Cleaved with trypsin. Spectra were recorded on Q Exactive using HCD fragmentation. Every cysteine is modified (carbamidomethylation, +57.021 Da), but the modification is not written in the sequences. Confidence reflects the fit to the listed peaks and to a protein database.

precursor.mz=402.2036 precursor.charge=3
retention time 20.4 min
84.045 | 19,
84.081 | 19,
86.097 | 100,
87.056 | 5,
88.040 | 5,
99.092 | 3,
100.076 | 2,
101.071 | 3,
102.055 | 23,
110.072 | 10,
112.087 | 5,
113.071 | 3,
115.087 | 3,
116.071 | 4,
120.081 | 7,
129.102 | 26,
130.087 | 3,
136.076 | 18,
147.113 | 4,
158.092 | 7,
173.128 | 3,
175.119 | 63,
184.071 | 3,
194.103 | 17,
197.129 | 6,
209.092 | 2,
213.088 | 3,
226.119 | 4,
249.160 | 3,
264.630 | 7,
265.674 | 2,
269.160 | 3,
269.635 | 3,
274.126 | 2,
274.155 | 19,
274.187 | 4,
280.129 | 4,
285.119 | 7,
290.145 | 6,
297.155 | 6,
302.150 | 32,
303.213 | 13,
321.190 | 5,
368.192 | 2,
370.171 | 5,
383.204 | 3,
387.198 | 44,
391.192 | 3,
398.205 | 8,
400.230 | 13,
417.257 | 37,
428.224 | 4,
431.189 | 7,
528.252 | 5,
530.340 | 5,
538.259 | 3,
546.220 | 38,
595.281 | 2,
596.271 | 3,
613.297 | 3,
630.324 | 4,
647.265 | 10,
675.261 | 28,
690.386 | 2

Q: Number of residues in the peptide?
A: 9 amino acid residues.

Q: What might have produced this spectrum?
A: EWEETLNKR - high, 95%

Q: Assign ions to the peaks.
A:
Imm-E-18 84.045
Imm-K-17 84.081
Imm-L/I 86.097
Imm-N 87.056
a1 102.055
Imm-R-17 112.087
y1-17 158.092
y1 175.119
y4^2 265.674
y2 303.213
y3-17 400.230
y3 417.257
y4 530.340
int. WEET 546.220
a5 647.265
b5 675.261